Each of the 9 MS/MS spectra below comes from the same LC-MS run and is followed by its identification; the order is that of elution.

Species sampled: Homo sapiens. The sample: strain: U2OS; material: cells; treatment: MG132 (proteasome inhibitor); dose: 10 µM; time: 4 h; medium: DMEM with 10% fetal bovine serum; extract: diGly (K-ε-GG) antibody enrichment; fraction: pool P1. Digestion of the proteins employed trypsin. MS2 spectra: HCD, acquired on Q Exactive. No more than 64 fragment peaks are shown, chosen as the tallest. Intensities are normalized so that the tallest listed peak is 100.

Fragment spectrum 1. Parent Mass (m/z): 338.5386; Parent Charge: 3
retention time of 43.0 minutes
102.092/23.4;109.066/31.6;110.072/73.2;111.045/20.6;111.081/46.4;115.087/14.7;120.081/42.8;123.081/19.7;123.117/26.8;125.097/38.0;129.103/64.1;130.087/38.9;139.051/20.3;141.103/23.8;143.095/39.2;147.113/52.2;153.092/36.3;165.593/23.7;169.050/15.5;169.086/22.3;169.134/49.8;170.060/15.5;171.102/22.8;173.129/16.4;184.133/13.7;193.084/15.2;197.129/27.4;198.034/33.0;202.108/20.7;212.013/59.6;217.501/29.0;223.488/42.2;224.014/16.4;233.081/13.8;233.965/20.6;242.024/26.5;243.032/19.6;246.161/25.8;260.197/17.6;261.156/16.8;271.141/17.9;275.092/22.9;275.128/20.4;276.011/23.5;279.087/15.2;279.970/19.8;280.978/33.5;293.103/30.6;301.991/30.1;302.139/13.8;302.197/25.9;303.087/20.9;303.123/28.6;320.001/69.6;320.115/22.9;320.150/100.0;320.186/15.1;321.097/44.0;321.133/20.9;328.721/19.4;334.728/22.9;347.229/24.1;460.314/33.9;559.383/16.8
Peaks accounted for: 147.113 -> y1, 260.197 -> y2, 347.229 -> y3, 460.314 -> y4, 559.383 -> y5, 328.721 -> y6^2, 129.103 -> y1-H2O, 130.087 -> y1-NH3
Shortlist:
#1 DK(+114.04)PVLSLK: good, 90%

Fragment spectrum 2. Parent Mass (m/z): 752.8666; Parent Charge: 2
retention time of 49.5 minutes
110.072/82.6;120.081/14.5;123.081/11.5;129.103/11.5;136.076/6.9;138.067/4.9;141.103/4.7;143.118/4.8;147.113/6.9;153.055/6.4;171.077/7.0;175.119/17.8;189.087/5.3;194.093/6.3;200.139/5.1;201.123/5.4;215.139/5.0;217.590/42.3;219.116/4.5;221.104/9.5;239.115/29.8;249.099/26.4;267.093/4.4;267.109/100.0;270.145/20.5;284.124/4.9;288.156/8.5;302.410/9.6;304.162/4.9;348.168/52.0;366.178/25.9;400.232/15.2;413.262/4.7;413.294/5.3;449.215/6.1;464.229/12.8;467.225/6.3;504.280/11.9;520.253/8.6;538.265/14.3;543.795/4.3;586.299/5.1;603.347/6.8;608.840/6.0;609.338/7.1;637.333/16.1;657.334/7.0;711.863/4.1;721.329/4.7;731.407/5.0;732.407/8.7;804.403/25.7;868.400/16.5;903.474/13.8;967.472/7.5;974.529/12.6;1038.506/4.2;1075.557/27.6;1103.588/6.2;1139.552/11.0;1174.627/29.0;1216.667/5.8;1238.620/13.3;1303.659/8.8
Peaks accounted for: 175.119 -> y1, 464.229 -> y4, 721.329 -> y7, 868.400 -> y8, 967.472 -> y9, 1038.506 -> y10, 1139.552 -> y11, 1238.620 -> y12, 267.109 -> b2, 366.178 -> b3, 467.225 -> b4, 538.265 -> b5, 637.333 -> b6, 400.232 -> y4-CH4SO, 586.299 -> y6-CH4SO, 657.334 -> y7-CH4SO, 804.403 -> y8-CH4SO, 903.474 -> y9-CH4SO, 1075.557 -> y11-CH4SO, 1174.627 -> y12-CH4SO, 1303.659 -> y13-CH4SO, 249.099 -> b2-H2O, 348.168 -> b3-H2O, 449.215 -> b4-H2O, 520.253 -> b5-H2O, 239.115 -> a2, 609.338 -> a6, 201.123 -> int VT, 110.072 -> imm(H), 120.081 -> imm(F)
Shortlist:
#1 HEVTAVFAADAM(+15.99)AR: firm, 99%

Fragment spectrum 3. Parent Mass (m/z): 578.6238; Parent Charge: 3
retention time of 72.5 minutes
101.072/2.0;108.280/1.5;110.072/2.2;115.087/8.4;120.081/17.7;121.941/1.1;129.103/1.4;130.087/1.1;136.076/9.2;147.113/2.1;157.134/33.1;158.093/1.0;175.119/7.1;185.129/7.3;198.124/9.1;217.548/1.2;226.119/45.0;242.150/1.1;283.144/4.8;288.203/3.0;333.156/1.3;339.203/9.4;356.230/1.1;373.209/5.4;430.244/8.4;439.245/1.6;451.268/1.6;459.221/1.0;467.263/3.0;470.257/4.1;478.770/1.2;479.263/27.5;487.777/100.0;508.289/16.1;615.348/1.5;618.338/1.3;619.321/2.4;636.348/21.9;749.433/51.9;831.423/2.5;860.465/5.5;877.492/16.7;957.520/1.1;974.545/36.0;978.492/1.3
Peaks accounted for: 147.113 -> y1, 373.209 -> y3, 615.348 -> y4, 831.423 -> y6, 978.492 -> y7, 129.103 -> y1-H2O, 130.087 -> y1-NH3, 283.144 -> a2, 101.072 -> imm(Q), 120.081 -> imm(F), 136.076 -> imm(Y)
Shortlist:
#1 FYQGFLFSEK(+114.04)PEK: good, 90%

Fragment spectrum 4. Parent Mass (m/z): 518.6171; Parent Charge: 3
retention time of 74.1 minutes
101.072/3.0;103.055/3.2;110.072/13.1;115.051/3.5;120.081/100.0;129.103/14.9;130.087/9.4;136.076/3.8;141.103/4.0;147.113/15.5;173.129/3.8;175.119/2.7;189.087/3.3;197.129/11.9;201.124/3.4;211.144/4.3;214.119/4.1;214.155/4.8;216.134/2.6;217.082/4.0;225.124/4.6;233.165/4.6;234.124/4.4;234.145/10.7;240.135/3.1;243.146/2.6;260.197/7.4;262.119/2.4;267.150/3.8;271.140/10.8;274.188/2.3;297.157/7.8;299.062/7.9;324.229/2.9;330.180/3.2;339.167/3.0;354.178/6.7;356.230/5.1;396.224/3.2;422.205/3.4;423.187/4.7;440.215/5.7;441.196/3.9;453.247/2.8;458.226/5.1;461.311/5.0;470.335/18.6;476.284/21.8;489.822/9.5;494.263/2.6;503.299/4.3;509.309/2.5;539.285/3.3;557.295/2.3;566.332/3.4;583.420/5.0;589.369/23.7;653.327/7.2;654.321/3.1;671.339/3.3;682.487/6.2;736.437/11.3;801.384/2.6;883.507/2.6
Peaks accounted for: 147.113 -> y1, 234.145 -> y2, 476.284 -> y3, 589.369 -> y4, 736.437 -> y5, 883.507 -> y6, 458.226 -> b4, 557.295 -> b5, 671.339 -> b6, 129.103 -> y1-H2O, 130.087 -> y1-NH3, 216.134 -> y2-H2O, 225.124 -> b2-NH3, 339.167 -> b3-H2O, 440.215 -> b4-H2O, 441.196 -> b4-NH3, 539.285 -> b5-H2O, 653.327 -> b6-H2O, 801.384 -> b7-NH3, 101.072 -> a1, 214.155 -> a2, 173.129 -> int TV-CO, 189.087 -> int DT-CO, 201.124 -> int TV, 214.119 -> int VN, 217.082 -> int DT, 234.124 -> int NF-CO, 262.119 -> int NF, 330.180 -> int K(+114.04)S, 356.230 -> int LK(+114.04), 503.299 -> int FLK(+114.04), 120.081 -> imm(F)
Shortlist:
#1 QLDTVNFFLK(+114.04)SK: firm, 99%

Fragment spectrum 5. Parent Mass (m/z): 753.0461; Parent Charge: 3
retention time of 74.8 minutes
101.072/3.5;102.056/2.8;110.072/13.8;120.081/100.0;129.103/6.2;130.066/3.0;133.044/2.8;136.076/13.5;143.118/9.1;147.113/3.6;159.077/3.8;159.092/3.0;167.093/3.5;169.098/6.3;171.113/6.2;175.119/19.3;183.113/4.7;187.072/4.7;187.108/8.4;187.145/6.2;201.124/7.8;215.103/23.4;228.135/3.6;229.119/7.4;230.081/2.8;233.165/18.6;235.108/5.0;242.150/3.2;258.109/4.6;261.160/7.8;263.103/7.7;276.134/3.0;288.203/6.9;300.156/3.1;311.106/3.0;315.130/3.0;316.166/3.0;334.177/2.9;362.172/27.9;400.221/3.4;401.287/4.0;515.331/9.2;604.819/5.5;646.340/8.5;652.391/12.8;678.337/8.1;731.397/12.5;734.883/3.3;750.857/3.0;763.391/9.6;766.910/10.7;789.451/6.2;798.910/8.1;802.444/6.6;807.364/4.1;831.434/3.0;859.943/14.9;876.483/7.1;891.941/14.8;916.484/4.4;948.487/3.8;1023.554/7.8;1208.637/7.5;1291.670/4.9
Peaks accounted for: 175.119 -> y1, 288.203 -> y2, 401.287 -> y3, 515.331 -> y4, 652.391 -> y5, 789.451 -> y6, 876.483 -> y7, 1023.554 -> y8, 1208.637 -> y10, 604.819 -> y10^2, 678.337 -> y11^2, 734.883 -> y12^2, 763.391 -> y13^2, 798.910 -> y14^2, 891.941 -> y16^2, 948.487 -> y17^2, 215.103 -> b2, 362.172 -> b3, 1291.670 -> y11-CH4SO, 646.340 -> y11-CH4SO^2, 766.910 -> y14-CH4SO^2, 859.943 -> y16-CH4SO^2, 916.484 -> y17-CH4SO^2, 187.108 -> a2, 334.177 -> a3, 143.118 -> int LG-CO, 159.077 -> int GE-CO, 171.113 -> int LG, 187.072 -> int GE, 228.135 -> int NI, 233.165 -> int FL-CO, 235.108 -> int FS, 242.150 -> int AGI, 258.109 -> int GEA, 261.160 -> int FL, 263.103 -> int DF, 276.134 -> int QF, 300.156 -> int LGE, 315.130 -> int GEAG, 101.072 -> imm(Q), 102.056 -> imm(E), 110.072 -> imm(H), 120.081 -> imm(F)
Shortlist:
#1 VDFLGEAGIM(+15.99)GQFSHHNIIR: firm, 99%

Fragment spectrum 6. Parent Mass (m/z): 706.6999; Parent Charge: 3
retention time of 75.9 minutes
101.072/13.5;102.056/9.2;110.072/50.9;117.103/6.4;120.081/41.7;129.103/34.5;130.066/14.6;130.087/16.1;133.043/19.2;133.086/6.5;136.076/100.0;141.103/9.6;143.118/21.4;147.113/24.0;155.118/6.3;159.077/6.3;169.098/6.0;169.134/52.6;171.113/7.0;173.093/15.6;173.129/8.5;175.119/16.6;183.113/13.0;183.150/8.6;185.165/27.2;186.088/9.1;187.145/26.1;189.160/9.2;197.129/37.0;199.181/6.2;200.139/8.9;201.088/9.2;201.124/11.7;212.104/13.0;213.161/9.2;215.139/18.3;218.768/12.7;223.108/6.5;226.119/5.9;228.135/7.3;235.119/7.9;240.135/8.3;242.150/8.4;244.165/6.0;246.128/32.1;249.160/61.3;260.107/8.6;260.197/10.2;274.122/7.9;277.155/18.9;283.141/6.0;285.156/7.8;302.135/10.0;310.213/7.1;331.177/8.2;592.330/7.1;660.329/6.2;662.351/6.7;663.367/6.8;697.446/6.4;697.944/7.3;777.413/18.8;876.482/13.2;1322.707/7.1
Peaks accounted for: 147.113 -> y1, 260.197 -> y2, 592.330 -> y6, 663.367 -> y7, 777.413 -> y8, 876.482 -> y9, 1322.707 -> y12, 277.155 -> b2, 129.103 -> y1-H2O, 130.087 -> y1-NH3, 249.160 -> a2, 285.156 -> int VNA, 302.135 -> int TAE, 102.056 -> imm(E), 120.081 -> imm(F), 136.076 -> imm(Y)
Shortlist:
#1 YLTAEAFGFK(+114.04)VNASASSLK: good, 90%

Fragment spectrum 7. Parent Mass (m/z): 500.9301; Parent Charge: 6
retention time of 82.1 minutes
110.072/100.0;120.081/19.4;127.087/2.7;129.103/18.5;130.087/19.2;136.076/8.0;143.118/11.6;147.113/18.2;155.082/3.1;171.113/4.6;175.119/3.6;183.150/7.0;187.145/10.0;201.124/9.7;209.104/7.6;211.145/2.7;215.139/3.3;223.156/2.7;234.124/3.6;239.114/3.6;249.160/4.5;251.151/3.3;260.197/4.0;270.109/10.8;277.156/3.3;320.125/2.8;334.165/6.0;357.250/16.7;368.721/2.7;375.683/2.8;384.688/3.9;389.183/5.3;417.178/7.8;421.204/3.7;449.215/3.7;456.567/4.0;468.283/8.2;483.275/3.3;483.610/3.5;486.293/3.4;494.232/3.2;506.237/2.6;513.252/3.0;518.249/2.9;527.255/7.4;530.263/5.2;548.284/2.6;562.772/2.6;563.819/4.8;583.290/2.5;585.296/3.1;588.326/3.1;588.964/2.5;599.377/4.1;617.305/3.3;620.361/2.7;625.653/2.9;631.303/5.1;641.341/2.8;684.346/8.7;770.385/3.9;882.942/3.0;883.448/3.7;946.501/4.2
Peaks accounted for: 175.119 -> y1, 588.326 -> y4, 585.296 -> y8^2, 684.346 -> y10^2, 456.567 -> y10^3, 171.113 -> b2, 946.501 -> b9, 563.819 -> b11-H2O^2, 143.118 -> a2, 449.215 -> int PHVD, 548.284 -> int PHVDV, 110.072 -> imm(H), 120.081 -> imm(F), 136.076 -> imm(Y)
Shortlist:
#1 GLDIPHVDVVVNFDIPTHSK(+114.04)DYIHR: good, 90%

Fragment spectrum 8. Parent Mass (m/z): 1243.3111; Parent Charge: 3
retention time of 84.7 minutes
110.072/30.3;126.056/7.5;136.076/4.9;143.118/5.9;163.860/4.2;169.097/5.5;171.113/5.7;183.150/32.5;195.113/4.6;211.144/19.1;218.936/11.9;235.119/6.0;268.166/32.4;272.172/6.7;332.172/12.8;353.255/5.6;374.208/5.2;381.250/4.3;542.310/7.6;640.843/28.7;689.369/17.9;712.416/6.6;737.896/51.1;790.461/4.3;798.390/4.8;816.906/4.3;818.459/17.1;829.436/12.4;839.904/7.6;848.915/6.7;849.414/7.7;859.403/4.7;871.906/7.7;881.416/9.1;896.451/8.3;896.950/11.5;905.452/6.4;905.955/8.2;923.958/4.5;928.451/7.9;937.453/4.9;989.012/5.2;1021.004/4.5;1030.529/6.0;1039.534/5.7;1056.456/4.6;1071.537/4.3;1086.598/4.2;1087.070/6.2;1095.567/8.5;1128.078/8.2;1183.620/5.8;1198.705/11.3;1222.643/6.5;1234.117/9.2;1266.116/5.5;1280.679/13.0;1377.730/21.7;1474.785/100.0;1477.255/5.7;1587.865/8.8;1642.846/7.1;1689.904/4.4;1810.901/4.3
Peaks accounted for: 272.172 -> y2, 829.436 -> y7, 1183.620 -> y11, 1280.679 -> y12, 640.843 -> y12^2, 1377.730 -> y13, 689.369 -> y13^2, 1474.785 -> y14, 737.896 -> y14^2, 1587.865 -> y15, 171.113 -> b2, 268.166 -> b3, 381.250 -> b4, 712.416 -> b7, 1198.705 -> b11, 143.118 -> a2, 353.255 -> a4, 183.150 -> int PI-CO, 195.113 -> int PP, 211.144 -> int PI, 235.119 -> int PH, 332.172 -> int PPH, 374.208 -> int PIY, 542.310 -> int PIPPH, 110.072 -> imm(H), 136.076 -> imm(Y)
Shortlist:
#1 AVPIPPHPIYIPPSM(+15.99)M(+15.99)EHTLPPPPSGLPFNAQPR: good, 90%

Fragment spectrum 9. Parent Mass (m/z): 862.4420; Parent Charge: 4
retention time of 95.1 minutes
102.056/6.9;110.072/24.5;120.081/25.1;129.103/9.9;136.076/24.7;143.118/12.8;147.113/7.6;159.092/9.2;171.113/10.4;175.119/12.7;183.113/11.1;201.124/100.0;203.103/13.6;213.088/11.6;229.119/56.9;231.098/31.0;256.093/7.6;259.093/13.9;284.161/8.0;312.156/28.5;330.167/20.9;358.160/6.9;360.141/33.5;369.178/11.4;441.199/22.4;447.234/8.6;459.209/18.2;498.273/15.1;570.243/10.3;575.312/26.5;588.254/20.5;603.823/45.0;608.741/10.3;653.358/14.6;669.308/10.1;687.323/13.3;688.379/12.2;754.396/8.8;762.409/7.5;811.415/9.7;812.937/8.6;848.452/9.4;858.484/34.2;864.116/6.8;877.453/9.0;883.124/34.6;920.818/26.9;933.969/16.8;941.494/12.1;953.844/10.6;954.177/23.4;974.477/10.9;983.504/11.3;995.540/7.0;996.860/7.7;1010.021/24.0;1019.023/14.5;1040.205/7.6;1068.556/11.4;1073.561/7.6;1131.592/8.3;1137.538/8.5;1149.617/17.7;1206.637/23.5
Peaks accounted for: 175.119 -> y1, 447.234 -> y4, 688.379 -> y6, 858.484 -> y8, 995.540 -> y9, 498.273 -> y9^2, 1149.617 -> y11, 575.312 -> y11^2, 1206.637 -> y12, 603.823 -> y12^2, 653.358 -> y13^2, 762.409 -> y15^2, 812.937 -> y16^2, 848.452 -> y17^2, 941.494 -> y18^2, 1010.021 -> y19^2, 754.396 -> y20^3, 864.116 -> y23^3, 883.124 -> y24^3, 920.818 -> y25^3, 953.844 -> y26^3, 996.860 -> y27^3, 1073.561 -> y29^3, 229.119 -> b2, 330.167 -> b3, 459.209 -> b4, 588.254 -> b5, 687.323 -> b6, 312.156 -> b3-H2O, 441.199 -> b4-H2O, 570.243 -> b5-H2O, 669.308 -> b6-H2O, 201.124 -> a2, 143.118 -> int IG-CO, 171.113 -> int IG, 203.103 -> int TE-CO, 213.088 -> int TE-H2O, 231.098 -> int TE, 259.093 -> int EE, 358.160 -> int EEV, 360.141 -> int TEE, 102.056 -> imm(E), 110.072 -> imm(H), 120.081 -> imm(F), 159.092 -> imm(W), 954.177 -> y26^3 13C
Shortlist:
#1 DLTEEVIGSELK(+114.04)HWATFAVGPGHGIQLQSGR: firm, 99%